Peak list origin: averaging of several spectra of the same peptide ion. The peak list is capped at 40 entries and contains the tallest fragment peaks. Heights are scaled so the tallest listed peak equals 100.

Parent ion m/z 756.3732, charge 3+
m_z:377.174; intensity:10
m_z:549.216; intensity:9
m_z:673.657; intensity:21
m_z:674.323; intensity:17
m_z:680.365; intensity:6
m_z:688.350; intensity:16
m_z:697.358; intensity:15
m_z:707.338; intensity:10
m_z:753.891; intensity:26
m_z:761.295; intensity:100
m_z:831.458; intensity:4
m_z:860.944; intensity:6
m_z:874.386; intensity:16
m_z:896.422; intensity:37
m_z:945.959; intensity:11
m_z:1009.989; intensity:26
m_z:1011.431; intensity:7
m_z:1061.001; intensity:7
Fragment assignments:
549.216 y5+
761.295 y7+ +PD
874.386 y8+ +L
1011.431 y9+ +H
896.422 y17++
945.959 y18++ +V
1009.989 y20++ +GA
673.657 y20+++
707.338 y21+++ +T
377.174 b4+
697.358 b14++
753.891 b15++ +L
688.350 b14-H2O++
Assignment: FTGAVGSHLVSLSHLPDSDDGR [strong]
Theoretical neutral mass: 2266.0978 Da

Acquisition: Taxonomy: Zea mays. For these spectra the fragmentation method was CID.